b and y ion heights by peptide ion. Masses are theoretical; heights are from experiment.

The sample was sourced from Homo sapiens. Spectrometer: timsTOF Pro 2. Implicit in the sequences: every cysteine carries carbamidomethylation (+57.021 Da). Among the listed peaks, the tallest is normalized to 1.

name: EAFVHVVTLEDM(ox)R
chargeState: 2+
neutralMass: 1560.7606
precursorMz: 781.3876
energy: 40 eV
MZ        I(rel)    annotation
-----------------------------
322.154   0.51      y(2)+
348.155   0.56      b(3)+
437.181   0.47      y(3)+
447.224   0.27      b(4)+
566.224   0.36      y(4)+
584.283   1.00      b(5)+
679.308   0.51      y(5)+
683.351   0.44      b(6)+
780.356   0.40      y(6)+
782.420   0.31      b(7)+
879.424   0.42      y(7)+
978.492   0.50      y(8)+
1115.551  0.57      y(9)+

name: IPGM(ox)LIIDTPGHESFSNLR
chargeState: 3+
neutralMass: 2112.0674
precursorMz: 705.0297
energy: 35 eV
MZ        I(rel)    annotation
-----------------------------
402.246   0.62      y(3)+
415.201   0.37      b(4)+
523.754   0.83      y(9)++
528.285   0.61      b(5)+
572.281   0.47      y(10)++
622.805   0.82      y(11)++
723.378   0.61      y(6)+
736.860   0.88      y(13)++
739.371   0.65      b(14)++
793.402   0.81      y(14)++
849.944   0.17      y(15)++
852.421   1.00      y(7)+
869.480   0.58      b(8)+
913.443   0.27      b(17)++
951.973   0.63      y(17)++
1000.499  0.97      y(18)++
1046.501  0.41      y(9)+
1244.602  0.35      y(11)+

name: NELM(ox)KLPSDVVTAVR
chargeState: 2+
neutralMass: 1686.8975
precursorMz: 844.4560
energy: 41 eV
MZ        I(rel)    annotation
-----------------------------
357.177   0.66      b(3)+
446.272   0.32      y(4)+
504.212   0.48      b(4)+
632.307   0.58      b(5)+
745.391   0.57      b(6)+
842.444   0.43      b(7)+
846.468   0.40      y(8)+
943.521   1.00      y(9)+
1056.605  0.05      y(10)+

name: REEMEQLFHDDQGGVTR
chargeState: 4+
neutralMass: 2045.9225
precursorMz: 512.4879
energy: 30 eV
MZ        I(rel)    annotation
-----------------------------
276.167   0.41      y(2)+
375.235   0.17      y(3)+
415.194   0.72      b(3)+
432.257   0.30      y(4)+
489.278   0.75      y(5)+
492.728   0.55      y(9)++
546.234   1.00      b(4)+
566.263   0.52      y(10)++
617.337   0.31      y(6)+
675.277   0.39      b(5)+
686.834   0.51      y(12)++
715.804   0.49      b(11)++
732.363   0.44      y(7)+
803.335   0.43      b(6)+
847.390   0.52      y(8)+
881.397   0.32      y(15)++
916.419   0.50      b(7)+
984.449   0.30      y(9)+
1063.488  0.22      b(8)+
1131.518  0.20      y(10)+

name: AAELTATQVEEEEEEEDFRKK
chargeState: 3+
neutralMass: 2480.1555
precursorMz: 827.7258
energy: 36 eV
MZ        I(rel)    annotation
-----------------------------
272.124   1.00      b(3)+
385.208   0.60      b(4)+
486.256   0.23      b(5)+
557.293   0.25      b(6)+
578.377   0.28      y(4)+
658.341   0.38      b(7)+
669.812   0.60      y(10)++
734.334   0.51      y(11)++
786.399   0.25      b(8)+
798.855   0.78      y(12)++
848.389   0.81      y(13)++
885.468   0.45      b(9)+
912.418   0.47      y(14)++
962.942   0.58      y(15)++
998.461   0.55      y(16)++
1048.985  0.44      y(17)++
1080.532  0.54      y(8)+
1105.527  0.83      y(18)++
1170.048  0.54      y(19)++
1209.575  0.30      y(9)+

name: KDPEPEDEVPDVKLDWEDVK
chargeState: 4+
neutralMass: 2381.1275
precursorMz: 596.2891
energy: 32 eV
MZ        I(rel)    annotation
-----------------------------
246.181   0.63      y(2)+
341.182   0.52      b(3)+
406.177   0.53      b(7)++
470.225   0.61      b(4)+
520.233   0.62      b(9)++
623.819   0.54      y(10)++
672.346   1.00      y(11)++
676.330   0.62      y(5)+
696.320   0.13      b(6)+
721.880   0.53      y(12)++
786.401   0.18      y(13)++
791.357   0.35      y(6)+
811.347   0.31      b(7)+
843.915   0.35      y(14)++
904.441   0.39      y(7)+
940.389   0.42      b(8)+
1032.536  0.23      y(8)+
1131.604  0.39      y(9)+

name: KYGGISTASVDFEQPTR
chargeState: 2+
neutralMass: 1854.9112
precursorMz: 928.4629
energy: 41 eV
MZ        I(rel)    annotation
-----------------------------
292.166   0.99      b(2)+
373.219   1.00      y(3)+
501.278   0.78      y(4)+
519.293   0.66      b(5)+
630.321   0.60      y(5)+
707.372   0.47      b(7)+
777.389   0.64      y(6)+
778.409   0.68      b(8)+
865.441   0.44      b(9)+
1078.516  0.53      y(9)+
1079.537  0.75      b(11)+
1149.553  0.18      y(10)+
1226.605  0.34      b(12)+
1250.601  0.27      y(11)+
1337.633  0.65      y(12)+
1450.717  0.32      y(13)+
1483.706  0.45      b(14)+

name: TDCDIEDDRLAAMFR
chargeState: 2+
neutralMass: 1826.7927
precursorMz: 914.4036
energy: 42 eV
MZ        I(rel)    annotation
-----------------------------
322.187   0.97      y(2)+
377.113   0.48      b(3)+
492.139   0.52      b(4)+
524.265   0.67      y(4)+
595.302   0.68      y(5)+
605.224   1.00      b(5)+
708.386   0.46      y(6)+
849.293   0.57      b(7)+
864.487   0.64      y(7)+
964.320   0.47      b(8)+
979.514   0.51      y(8)+
1375.579  0.83      b(12)+

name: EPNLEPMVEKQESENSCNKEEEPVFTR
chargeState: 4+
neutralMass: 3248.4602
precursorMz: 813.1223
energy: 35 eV
MZ        I(rel)    annotation
-----------------------------
276.167   0.47      y(2)+
619.356   1.00      y(5)+
805.367   0.32      y(13)++
811.365   0.55      b(7)+
877.441   0.48      y(7)+
910.434   0.23      b(8)+
1006.484  0.58      y(8)+
1041.955  0.36      y(17)++

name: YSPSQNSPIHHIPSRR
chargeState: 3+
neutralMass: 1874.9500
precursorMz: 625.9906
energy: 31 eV
MZ        I(rel)    annotation
-----------------------------
383.228   0.55      y(6)++
515.305   0.43      y(4)+
556.825   0.54      y(9)++
600.341   0.37      y(10)++
628.389   0.34      y(5)+
657.363   0.49      y(11)++
677.289   0.37      b(6)+
681.333   0.65      b(12)++
721.392   0.46      y(12)++
764.321   0.57      b(7)+
764.908   0.51      y(13)++
765.448   0.27      y(6)+
813.435   1.00      y(14)++
856.951   0.58      y(15)++
1361.660  0.31      b(12)+